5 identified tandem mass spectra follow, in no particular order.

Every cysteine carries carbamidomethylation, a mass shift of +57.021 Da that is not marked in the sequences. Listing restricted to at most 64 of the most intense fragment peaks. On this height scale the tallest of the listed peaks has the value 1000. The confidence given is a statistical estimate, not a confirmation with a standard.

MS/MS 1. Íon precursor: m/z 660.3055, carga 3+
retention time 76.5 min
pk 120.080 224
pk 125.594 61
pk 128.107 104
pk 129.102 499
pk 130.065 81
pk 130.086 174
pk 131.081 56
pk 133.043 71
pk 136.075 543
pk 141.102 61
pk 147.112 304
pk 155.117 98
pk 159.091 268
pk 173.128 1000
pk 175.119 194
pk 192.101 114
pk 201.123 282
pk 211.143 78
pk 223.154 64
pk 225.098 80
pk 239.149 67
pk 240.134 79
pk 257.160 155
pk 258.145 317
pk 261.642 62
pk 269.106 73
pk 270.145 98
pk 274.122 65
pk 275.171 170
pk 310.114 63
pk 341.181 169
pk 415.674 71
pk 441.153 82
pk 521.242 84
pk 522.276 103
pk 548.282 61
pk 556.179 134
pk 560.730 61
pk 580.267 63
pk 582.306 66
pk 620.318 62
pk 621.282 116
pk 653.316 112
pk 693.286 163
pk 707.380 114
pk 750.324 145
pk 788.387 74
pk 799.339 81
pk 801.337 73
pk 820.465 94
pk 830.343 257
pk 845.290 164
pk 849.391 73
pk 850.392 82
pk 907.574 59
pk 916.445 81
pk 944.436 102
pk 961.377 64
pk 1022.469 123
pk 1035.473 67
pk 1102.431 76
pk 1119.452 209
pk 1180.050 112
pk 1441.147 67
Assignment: RHVEMYQWVETEESR
Estimated confidence: very high
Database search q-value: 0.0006
Protein's organism: Homo sapiens
Order not shown by the fragments: R1-E4, Y6-Q7, T11-S14
Ion assignments:
- 136.075: immonium Y
- 159.091: immonium W
- 175.119: y1
- 750.324: y6
- 621.282: y5
- 653.316: b5
- 522.276: b4
- 944.436: b7
- 916.445: a7
- 849.391: y7
- 1035.473: y8
- 261.642: b4^2

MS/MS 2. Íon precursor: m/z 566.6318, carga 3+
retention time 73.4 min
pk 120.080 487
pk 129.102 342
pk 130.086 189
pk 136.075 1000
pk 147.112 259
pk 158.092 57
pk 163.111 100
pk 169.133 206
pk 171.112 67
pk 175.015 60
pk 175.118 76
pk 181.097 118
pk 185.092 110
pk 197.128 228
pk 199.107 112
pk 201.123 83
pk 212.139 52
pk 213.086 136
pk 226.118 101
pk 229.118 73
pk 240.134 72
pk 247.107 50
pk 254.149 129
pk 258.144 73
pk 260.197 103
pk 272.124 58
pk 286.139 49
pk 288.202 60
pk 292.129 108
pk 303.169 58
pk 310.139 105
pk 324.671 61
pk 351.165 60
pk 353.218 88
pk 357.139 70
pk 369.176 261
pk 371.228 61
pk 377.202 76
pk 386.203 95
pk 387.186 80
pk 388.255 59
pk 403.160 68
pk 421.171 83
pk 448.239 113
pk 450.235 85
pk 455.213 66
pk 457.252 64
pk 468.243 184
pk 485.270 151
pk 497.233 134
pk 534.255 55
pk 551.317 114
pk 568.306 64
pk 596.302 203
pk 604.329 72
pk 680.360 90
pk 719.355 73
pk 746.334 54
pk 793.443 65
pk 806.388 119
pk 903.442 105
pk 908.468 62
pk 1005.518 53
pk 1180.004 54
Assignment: VPVGDQPPDIEYQIK
Estimated confidence: very high
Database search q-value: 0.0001
Protein's organism: Homo sapiens
Order not shown by the fragments: V1-P2, V3-G4
Ion assignments:
- 136.075: immonium Y
- 129.102: y1-H2O
- 369.176: int. PVGD
- 147.112: y1
- 197.128: b2
- 169.133: a2
- 596.302: b6
- 130.086: y1-NH3
- 468.243: b5
- 497.233: int. PVGDQ
- 254.149: int. PVG
- 551.317: y4
- 310.139: int. PPD
- 260.197: y2
- 680.360: y5
- 353.218: b4
- 450.235: b5-H2O
- 421.171: int. EYQ
- 403.160: int. EYQ-H2O
- 455.213: int. PDIE
- 793.443: y6
- 568.306: a6
- 908.468: y7
- 371.228: y3-NH3
- 388.255: y3
- 272.124: int. VGD
- 534.255: int. IEYQ
- 746.334: int. PDIEYQ
- 1005.518: y8

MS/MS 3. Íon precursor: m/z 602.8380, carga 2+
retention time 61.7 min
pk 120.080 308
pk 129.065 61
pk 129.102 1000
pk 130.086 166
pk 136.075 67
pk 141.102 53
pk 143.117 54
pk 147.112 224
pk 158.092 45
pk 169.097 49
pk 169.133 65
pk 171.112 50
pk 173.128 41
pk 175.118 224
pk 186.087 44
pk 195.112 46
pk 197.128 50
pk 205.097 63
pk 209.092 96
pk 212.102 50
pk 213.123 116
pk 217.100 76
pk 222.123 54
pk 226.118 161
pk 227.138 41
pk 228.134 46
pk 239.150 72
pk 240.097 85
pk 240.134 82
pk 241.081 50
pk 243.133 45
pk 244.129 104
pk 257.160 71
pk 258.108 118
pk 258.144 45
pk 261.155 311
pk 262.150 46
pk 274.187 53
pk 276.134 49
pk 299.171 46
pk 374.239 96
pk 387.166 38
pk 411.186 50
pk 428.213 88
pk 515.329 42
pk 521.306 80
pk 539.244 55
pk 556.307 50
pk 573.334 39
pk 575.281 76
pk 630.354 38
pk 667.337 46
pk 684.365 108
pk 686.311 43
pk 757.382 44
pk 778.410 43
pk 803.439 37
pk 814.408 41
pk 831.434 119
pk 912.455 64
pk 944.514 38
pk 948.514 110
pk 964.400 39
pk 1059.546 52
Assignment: KQGLEQFINK
Estimated confidence: very high
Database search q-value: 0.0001
Protein's organism: Homo sapiens
Order not shown by the fragments: K1-Q2, G3-L4
Ion assignments:
- 129.102: y1-H2O
- 261.155: y2
- 120.080: immonium F
- 147.112: y1
- 130.086: y1-NH3
- 831.434: b7
- 948.514: y8
- 684.365: b6
- 244.129: y2-NH3
- 374.239: y3
- 428.213: int. QGLE
- 240.134: b2-NH3
- 521.306: y4
- 239.150: b2-H2O
- 257.160: b2
- 1059.546: y9-NH3
- 556.307: b5
- 667.337: b6-NH3
- 299.171: int. QGL
- 778.410: y6
- 814.408: b7-NH3
- 944.514: b8
- 803.439: a7

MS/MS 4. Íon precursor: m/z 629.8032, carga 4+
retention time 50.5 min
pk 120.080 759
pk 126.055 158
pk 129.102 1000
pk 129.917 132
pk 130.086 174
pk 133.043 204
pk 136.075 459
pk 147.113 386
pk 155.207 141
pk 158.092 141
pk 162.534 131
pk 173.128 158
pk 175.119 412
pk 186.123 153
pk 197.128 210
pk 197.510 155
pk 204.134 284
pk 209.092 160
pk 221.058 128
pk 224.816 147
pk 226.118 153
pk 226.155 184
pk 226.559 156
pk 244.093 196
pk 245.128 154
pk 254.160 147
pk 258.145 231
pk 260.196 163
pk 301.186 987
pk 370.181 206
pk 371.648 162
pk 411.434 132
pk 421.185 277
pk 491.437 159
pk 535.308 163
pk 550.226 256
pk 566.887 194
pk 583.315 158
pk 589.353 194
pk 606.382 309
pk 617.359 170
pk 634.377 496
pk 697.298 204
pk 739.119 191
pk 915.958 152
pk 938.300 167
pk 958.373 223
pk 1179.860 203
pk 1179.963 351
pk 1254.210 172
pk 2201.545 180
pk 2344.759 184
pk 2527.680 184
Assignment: RHQLVHTGEKPFQCTFEGCGK
Estimated confidence: high
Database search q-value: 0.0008
Order not shown by the fragments: R1-L4, H6-Q13, C14-T15, G18-C19
Ion assignments:
- 129.102: y1-H2O
- 120.080: immonium F
- 634.377: b5
- 147.113: y1
- 606.382: a5
- 204.134: y2
- 421.185: y4
- 550.226: y5
- 958.373: y8
- 697.298: y6
- 133.043: immonium C(cam)
- 130.086: y1-NH3
- 535.308: b4
- 186.123: y2-H2O

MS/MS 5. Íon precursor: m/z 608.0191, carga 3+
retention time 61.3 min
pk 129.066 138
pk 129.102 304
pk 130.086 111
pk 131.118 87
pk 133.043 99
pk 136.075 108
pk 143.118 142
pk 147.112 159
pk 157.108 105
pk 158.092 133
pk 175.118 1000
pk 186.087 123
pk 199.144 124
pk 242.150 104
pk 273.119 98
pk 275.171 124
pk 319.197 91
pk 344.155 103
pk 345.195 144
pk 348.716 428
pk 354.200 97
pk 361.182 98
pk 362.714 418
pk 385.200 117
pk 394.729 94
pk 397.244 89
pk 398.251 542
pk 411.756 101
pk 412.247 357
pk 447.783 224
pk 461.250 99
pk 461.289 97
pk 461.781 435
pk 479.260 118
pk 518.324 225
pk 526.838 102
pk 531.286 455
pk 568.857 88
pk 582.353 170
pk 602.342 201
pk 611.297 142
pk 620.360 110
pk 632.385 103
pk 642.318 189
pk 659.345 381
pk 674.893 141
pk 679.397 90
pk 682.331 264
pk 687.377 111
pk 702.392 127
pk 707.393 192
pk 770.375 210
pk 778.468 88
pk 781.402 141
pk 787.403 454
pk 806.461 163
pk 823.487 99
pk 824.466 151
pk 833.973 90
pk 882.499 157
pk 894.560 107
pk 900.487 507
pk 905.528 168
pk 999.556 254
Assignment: RRPLNSVVLQQGLADR
Estimated confidence: very high
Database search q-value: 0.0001
Protein's organism: Homo sapiens
Order not shown by the fragments: P3-N5, A14-D15
Ion assignments:
- 175.118: y1
- 900.487: y8
- 531.286: y5
- 787.403: y7
- 461.781: b8^2
- 362.714: b6^2
- 659.345: y6
- 412.247: b7^2
- 999.556: y9
- 518.324: b9^2
- 770.375: y7-NH3
- 602.342: prec-NH3^3
- 707.393: b6-NH3
- 642.318: y6-NH3
- 582.353: b10^2
- 905.528: b8-NH3
- 806.461: b7-NH3
- 824.466: b15^2
- 674.893: b12^2
- 158.092: y1-NH3
- 199.144: int. VV
- 186.087: int. QG
- 385.200: y7-H2O^2
- 620.360: b5-NH3
- 157.108: b2^2
- 242.150: int. LQ
- 344.155: y3-NH3
- 823.487: b7
- 273.119: y2-NH3
- 361.182: y3
- 354.200: b6-NH3^2
- 319.197: b5^2

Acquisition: The origin of the sample is Homo sapiens. The sample was digested using trypsin. Which instrument and fragmentation? Q Exactive HF and HCD.